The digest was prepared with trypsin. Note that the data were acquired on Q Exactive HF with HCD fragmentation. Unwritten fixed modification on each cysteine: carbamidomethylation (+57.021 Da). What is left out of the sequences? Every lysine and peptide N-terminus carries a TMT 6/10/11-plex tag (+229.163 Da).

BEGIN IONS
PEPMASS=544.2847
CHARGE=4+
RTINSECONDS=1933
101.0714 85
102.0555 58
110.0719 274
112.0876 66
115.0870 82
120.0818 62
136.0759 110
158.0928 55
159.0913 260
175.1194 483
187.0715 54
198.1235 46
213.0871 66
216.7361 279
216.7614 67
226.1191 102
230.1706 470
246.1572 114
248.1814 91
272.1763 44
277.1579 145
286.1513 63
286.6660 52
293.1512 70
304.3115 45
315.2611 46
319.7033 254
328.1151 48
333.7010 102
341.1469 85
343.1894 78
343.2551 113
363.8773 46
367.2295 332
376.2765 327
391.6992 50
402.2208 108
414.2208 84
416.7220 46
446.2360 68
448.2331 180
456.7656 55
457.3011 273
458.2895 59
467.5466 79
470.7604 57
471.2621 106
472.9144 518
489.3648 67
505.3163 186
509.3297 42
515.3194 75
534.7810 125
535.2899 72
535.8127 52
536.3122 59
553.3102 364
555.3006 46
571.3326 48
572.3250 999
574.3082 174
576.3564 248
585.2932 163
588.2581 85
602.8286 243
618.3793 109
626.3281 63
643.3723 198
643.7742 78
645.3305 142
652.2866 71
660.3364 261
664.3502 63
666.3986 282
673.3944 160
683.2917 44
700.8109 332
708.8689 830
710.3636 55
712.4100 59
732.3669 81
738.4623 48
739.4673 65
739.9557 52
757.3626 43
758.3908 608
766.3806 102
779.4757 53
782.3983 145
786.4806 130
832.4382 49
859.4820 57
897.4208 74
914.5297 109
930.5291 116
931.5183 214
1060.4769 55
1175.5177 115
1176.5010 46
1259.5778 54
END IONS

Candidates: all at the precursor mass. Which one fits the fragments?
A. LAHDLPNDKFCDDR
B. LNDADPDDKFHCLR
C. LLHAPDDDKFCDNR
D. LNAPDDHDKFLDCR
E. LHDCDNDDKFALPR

Result: B, LNDADPDDKFHCLR. Number of matched b and y ions: 3 for A, 16 for B, 3 for C, 4 for D and 4 for E.

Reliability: firm, 99%
Peak identities: immonium H 110.0719, immonium R-NH3 112.0876, immonium F 120.0818, y1-NH3 158.0928, y1 175.1194, DA internal 187.0715, DP internal 213.0871, whole tag 230.1706, y4^2 293.1512, a1 315.2611, DPD internal 328.1151, b1 343.2551, y6^3 363.8773, y7^3 402.2208, y3 448.2331, b2 457.3011, y9^3 472.9144, b3-NH3 555.3006, b3 572.3250, y4 585.2932, y7^2 602.8286, y8^2 660.3364, y9^2 708.8689, y5 732.3669, b5 758.3908, y10^2 766.3806, PDDKF internal 832.4382